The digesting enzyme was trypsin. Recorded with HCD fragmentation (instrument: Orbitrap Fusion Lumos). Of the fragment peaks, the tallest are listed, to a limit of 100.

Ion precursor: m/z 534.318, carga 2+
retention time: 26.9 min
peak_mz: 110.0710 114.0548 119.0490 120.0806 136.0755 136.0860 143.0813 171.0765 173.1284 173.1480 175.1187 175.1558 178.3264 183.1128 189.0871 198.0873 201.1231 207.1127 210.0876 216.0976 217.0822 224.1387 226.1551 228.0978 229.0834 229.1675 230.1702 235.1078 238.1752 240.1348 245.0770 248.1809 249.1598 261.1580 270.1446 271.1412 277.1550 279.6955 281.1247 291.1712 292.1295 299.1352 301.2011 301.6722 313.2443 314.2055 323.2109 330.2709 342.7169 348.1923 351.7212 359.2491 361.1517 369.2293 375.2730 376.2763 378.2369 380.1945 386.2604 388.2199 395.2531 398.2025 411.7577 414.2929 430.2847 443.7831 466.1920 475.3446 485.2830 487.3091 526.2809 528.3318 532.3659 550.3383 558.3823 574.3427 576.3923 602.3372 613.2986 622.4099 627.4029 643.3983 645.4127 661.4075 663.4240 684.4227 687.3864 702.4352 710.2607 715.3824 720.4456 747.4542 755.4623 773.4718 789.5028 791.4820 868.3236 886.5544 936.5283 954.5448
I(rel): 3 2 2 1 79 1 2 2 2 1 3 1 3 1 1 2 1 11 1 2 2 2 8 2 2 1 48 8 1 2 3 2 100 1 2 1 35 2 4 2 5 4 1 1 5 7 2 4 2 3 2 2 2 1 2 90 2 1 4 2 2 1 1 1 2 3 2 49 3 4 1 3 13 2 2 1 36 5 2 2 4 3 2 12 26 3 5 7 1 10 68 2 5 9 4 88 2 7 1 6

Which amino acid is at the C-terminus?
Lysine, written K.

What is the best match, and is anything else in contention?
LYAGSTVK(+229.16)
Confidence: 0.99
Could also be: nothing close

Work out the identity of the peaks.
Y immonium = 136.08; int ST-H2O = 171.08; int TV-CO = 173.13; int TV-H2O = 183.11; int ST = 189.09; int AGS-H2O = 198.09; int TV = 201.12; int YA-CO = 207.11; int AGS = 216.10; cleaved tag = 230.17; int YA = 235.11; a2 = 249.16; b2 = 277.16; int YAG = 292.13; y4-H2O++ = 323.21; b3 = 348.19; y5-H2O++ = 351.72; y1-NH3 = 359.25; y1 = 376.28; y2 = 475.34; y3-H2O = 558.38; y3 = 576.39; y4-H2O = 645.41; y4 = 663.42; y5-H2O = 702.44; y5 = 720.45; y6-H2O = 773.47; y6 = 791.48; y7-H2O = 936.53; y7 = 954.54

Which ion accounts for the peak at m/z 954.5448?
The peak at m/z 954.5448 belongs to y7, i.e. the last 7 residues (YAGSTVK), charge 1+.